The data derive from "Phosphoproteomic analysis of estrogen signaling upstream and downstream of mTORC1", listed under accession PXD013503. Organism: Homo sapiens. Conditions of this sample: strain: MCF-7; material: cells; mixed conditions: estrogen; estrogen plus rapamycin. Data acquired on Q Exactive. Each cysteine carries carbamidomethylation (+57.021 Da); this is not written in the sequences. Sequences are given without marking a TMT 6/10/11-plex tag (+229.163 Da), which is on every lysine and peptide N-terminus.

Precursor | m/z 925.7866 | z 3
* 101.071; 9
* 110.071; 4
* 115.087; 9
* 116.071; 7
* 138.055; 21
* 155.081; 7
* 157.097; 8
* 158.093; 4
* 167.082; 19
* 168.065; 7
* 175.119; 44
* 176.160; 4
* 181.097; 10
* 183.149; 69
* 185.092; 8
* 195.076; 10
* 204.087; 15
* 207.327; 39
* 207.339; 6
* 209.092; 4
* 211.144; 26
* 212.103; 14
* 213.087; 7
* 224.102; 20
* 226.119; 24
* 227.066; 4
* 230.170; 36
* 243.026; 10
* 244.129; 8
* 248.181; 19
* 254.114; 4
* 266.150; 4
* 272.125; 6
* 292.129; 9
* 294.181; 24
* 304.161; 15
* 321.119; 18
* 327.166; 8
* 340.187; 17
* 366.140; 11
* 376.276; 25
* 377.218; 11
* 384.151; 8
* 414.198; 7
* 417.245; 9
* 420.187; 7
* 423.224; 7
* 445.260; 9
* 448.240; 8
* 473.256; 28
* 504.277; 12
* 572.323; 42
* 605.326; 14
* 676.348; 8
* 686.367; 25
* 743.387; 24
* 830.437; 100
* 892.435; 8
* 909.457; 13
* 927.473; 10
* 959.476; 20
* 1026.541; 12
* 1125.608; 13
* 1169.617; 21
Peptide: DGAVNGPSVVGDQT[Phospho]PIEPQTSIER
Estimated probability: 0.99
PTMs: phosphorylation on T14 | Chemical formula: C111[13C]4H189N31[15N]O45P | Monoisotopic mass: 2774.3327 Da | Bond coverage: 15 of 23 | Source protein: Nuclear autoantigenic sperm protein (NASP, P49321) | Location: 377-400 | Taxon: Homo sapiens | Stretches of unproven order: D1-A3, P7-S8, G11-T14, P15-I16, P18-Q19
Peaks accounted for:
y1+	175.119
y2+	304.161
y3+	417.245
y4+	504.277
y5+	605.326
y7+	830.437
y8+	959.476
y10+	1169.617
b3+	473.256
b4+	572.323
b5+	686.367
b6+	743.387
b8+	927.473
b9+	1026.541
b10+	1125.608
y1-NH3+	158.093
y4-NH3++	244.129
b8-H2O+	909.457
a3+	445.260
GP internal	155.081
VG internal	157.097
PS-H2O internal	167.082
PI-CO internal	183.149
PS internal	185.092
PI internal	211.144
PQ internal	226.119
VGD internal	272.125
PQT internal	327.166
PIE internal	340.187
PQTS internal	414.198
imm(Q)	101.071
cleaved tag	230.170